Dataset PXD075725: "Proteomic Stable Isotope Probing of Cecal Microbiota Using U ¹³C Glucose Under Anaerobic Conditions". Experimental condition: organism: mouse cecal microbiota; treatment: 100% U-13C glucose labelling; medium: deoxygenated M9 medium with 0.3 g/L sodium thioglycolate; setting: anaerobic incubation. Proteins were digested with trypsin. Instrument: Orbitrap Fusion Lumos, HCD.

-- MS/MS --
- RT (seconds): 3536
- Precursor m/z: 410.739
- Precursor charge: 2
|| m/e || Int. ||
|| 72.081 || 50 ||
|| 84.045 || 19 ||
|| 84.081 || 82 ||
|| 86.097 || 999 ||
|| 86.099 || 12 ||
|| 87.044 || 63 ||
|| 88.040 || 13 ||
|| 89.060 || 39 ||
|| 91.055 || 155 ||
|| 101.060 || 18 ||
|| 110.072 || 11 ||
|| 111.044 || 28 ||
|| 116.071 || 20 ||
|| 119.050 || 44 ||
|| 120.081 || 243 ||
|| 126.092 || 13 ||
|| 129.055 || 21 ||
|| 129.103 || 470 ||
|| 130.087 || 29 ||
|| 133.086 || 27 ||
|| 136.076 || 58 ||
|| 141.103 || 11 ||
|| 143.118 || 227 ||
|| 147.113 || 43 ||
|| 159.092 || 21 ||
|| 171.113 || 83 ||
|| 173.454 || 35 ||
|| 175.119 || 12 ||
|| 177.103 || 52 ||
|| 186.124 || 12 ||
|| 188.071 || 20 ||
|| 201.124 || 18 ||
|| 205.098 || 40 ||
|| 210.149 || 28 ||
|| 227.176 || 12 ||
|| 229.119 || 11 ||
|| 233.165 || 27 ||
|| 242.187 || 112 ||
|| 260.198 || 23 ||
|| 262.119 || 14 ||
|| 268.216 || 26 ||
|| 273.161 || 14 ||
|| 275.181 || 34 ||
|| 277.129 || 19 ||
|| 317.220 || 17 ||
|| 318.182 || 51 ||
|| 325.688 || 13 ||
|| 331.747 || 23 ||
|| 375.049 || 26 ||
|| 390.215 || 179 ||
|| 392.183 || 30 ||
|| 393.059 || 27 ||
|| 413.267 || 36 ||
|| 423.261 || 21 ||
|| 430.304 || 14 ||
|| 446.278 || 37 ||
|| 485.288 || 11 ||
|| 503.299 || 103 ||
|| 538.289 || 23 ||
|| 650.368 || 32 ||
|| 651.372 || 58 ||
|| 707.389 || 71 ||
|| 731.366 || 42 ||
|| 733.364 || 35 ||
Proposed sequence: GLFLWGK (prob. 30%); alternatively LGFLKGW (prob. 30%)
The fragments do not clearly separate these candidates.
Neutral mass: 819.463 Da
Peak annotations for the leading candidate: 84.08 (immonium K-17), 86.10 (immonium L/I), 120.08 (immonium F), 129.10 (y1-18), 130.09 (y1-17), 143.12 (a2), 147.11 (y1), 159.09 (immonium W), 171.11 (b2), 186.12 (y2-18), 318.18 (b3), 325.69 (y5^2+), 390.22 (y3), 485.29 (y4-18), 503.30 (y4), 650.37 (y5)